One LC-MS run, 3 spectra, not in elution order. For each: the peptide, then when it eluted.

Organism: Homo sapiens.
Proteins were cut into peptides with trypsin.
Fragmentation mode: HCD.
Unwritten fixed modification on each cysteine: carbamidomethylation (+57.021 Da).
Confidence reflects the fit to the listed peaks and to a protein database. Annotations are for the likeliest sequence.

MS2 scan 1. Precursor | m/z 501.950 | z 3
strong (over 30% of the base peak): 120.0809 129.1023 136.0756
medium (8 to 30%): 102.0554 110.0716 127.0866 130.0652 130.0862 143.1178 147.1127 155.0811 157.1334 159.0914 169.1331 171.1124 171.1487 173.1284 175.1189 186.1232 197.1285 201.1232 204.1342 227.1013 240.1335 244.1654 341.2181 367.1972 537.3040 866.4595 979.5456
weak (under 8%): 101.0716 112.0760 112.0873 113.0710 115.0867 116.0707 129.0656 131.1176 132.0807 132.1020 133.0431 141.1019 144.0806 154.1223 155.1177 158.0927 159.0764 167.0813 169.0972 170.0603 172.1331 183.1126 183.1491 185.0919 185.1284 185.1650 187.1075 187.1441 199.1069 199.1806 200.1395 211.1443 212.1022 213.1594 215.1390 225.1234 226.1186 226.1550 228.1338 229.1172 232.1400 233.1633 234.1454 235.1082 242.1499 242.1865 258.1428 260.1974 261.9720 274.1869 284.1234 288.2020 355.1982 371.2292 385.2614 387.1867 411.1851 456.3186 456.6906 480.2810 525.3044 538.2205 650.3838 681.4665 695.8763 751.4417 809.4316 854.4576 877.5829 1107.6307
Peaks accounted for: y1+ +K 147.11, y2+ +G 204.13, y3+ +Y 367.20, y4+ +I 480.28, y5+ +G 537.30, y6+ +L 650.38, y7+ +T 751.44, y8+ +D 866.46, y9+ +I 979.55, y10+ +K 1107.63, y13++ +GPE 695.88, b2+ +IG 171.11, b5+ +PEK 525.30, b8+ +IDT 854.46, y1-H2O+ 129.10, y1-NH3+ 130.09, y2-H2O+ 186.12, y2-NH3+ 187.11, a2+ 143.12, int(GPE) 284.12, int(PEK) 355.20, int(EKI) 371.23, int(DTLG) 387.19, imm(E) 102.06, imm(Y) 136.08
Peptide: IGPEKIDTLGIYGK, almost certain, 99%
RT: 85.6 min

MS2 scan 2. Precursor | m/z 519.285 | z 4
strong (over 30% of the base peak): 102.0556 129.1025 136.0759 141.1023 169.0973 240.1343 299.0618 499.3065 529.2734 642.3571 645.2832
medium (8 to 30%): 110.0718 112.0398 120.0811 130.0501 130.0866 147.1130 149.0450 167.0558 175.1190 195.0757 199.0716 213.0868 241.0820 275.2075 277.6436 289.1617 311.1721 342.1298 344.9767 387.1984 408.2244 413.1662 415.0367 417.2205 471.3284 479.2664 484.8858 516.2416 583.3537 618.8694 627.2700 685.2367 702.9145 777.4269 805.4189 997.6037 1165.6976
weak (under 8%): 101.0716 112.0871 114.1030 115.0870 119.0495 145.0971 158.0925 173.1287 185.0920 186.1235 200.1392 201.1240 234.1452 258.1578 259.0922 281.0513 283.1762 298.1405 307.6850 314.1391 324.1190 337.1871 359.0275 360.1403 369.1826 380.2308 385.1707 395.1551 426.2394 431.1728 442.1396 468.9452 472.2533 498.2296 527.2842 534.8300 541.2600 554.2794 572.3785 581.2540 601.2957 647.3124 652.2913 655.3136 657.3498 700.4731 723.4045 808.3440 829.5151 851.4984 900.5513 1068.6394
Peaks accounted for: y1+ +K 147.11, y2+ +K 275.21, y4+ +PV 471.33, y5+ +T 572.38, y6+ +K 700.47, y7+ +E 829.52, y8+ +A 900.55, y9+ +P 997.60, y9++ 499.31, y10+ +A 1068.64, y10++ 534.83, y11+ +P 1165.70, y11++ 583.35, y12++ +A 618.87, y14++ +PA 702.91, y14+++ 468.95, b1+ +[Acetyl]-S 130.05, b2+ +E 259.09, b3+ +T 360.14, b4+ +A 431.17, y1-H2O+ 129.10, y1-NH3+ 130.09, b2-H2O+ 241.08, b3-H2O+ 342.13, b4-H2O+ 413.17, b6-H2O+ 581.25, b7-H2O+ 652.29, a1+ 102.06, int(APA) 240.13, int(PAE) 298.14, int(APAA) 311.17, int(PAAP) 337.19, int(PAAPA) 408.22, int(PAEKT) 527.28
Peptide: [Acetyl]-SETAPAAPAAPAPAEKTPVKK, almost certain, 99%
RT: 19.1 min

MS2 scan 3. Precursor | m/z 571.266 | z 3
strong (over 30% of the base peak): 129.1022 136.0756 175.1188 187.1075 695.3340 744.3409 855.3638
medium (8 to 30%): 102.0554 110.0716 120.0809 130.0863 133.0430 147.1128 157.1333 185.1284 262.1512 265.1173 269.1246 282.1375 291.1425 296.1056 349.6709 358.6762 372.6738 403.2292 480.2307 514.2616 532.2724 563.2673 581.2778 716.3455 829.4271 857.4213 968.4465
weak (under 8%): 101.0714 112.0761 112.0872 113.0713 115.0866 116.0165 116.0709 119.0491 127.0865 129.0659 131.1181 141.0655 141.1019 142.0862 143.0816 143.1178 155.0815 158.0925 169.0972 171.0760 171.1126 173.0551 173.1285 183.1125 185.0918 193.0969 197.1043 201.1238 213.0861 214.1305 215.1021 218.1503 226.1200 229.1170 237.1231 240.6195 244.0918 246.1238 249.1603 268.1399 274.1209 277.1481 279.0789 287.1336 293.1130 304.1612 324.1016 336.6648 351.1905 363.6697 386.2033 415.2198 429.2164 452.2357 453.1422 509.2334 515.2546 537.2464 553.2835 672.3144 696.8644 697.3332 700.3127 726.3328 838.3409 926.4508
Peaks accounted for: y1+ +R 175.12, y2+ +E 304.16, y3+ +V 403.23, y4+ +E 532.27, y5+ +Y 695.33, y6+ +C 855.36, y7+ +L 968.45, b2+ +GR 214.13, b3+ +H 351.19, b4+ +E 480.23, b4++ 240.62, b5+ +T 581.28, b5++ 291.14, b6+ +Y 744.34, b6++ 372.67, b7+ +L 857.42, b7++ 429.22, b8++ +C 509.23, y1-NH3+ 158.09, y2-NH3+ 287.13, y3-NH3+ 386.20, y4-H2O+ 514.26, y6-NH3+ 838.34, b2-NH3+ 197.10, b5-H2O+ 563.27, b5-H2O++ 282.14, b6-H2O+ 726.33, b6-H2O++ 363.67, a4+ 452.24, a5+ 553.28, a6+ 716.35, a7+ 829.43, int(EV-CO) 201.12, int(EV) 229.12, int(TY-CO) 237.12, int(TY) 265.12, int(LC) 274.12, int(YE) 293.11, int(CY-CO) 296.11, int(CY) 324.10, int(CYE) 453.14, imm(E) 102.06, imm(H) 110.07, imm(R-NH3) 112.09, imm(C(cam)) 133.04, imm(Y) 136.08
Peptide: GRHETYLCYEVER, almost certain, 99%
RT: 20.0 min